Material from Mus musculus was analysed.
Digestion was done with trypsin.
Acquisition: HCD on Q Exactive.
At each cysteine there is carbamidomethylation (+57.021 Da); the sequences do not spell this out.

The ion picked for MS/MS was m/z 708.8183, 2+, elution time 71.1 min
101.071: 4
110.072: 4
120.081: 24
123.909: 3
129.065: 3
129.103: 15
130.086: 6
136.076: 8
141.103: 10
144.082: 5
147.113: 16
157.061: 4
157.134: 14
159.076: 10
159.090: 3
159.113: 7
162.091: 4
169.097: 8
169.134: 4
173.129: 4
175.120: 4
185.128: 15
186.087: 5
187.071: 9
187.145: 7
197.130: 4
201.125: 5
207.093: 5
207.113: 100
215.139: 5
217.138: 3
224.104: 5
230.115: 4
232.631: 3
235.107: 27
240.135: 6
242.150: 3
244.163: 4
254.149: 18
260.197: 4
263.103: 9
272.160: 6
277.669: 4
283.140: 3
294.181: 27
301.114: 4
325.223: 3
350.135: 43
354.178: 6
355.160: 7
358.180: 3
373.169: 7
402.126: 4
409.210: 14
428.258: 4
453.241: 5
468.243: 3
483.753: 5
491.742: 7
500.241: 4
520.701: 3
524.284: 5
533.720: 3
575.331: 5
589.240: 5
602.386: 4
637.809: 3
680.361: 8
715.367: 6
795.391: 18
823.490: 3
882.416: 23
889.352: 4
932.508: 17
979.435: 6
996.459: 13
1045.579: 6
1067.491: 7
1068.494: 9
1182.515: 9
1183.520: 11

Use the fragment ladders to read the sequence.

In neutral form, the 2+ precursor at m/z 708.8183 has a mass of 1415.622 Da.

The y series goes from the C-terminus, and its starting value is water plus a proton (19.018):
y1 147.113: +128.095 = K
y2 294.181: +147.068 = F
y3 409.210: +115.029 = D
y? 680.361: +271.151 = a gap (residues unknown)
y? 795.391: +115.030 = D
y? 882.416: +87.025 = S
y? 996.459: +114.043 = N
y? 1067.491: +71.032 = A
y? 1182.515: +115.024 = D
Gap between the last y ion and the whole peptide (MH+): 234.11 = a gap, perhaps A + Y, or F + S, or H + P

Series: b; read from: N-terminus; start: a proton (1.007):
b2 235.107: +234.100 = a gap, perhaps A + Y, or F + S, or H + P
b3 350.135: +115.028 = D

Sequence with mass gaps: [234.100 Da]DANSD[271.151 Da]DFK.

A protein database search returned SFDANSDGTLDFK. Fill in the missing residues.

The gap of 234.100 is SF, calculated 234.100.
The gap of 271.151 is GTL, calculated 271.153.
Total: 1415.620 Da calculated, 1415.622 Da from the precursor.

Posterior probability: 99%
Fragment assignments:
immonium F	120.081
y(1)-H2O	129.103
y(1)-NH3	130.086
y(1)	147.113
int(GT)	159.076
int(AN)	186.087
int(DA)	187.071
int(TL-CO)	187.145
int(TL-H2O)	197.130
a(2)	207.113
int(TL)	215.139
b(2)	235.107
int(GTL-H2O)	254.149
int(FD)	263.103
int(GTL)	272.160
y(2)	294.181
int(DAN)	301.114
b(3)	350.135
y(3)	409.210
y(6)	680.361
y(7)	795.391
y(8)	882.416
y(9)-NH3	979.435
y(9)	996.459
y(10)	1067.491
y(10)+i	1068.494
y(11)	1182.515
y(11)+i	1183.520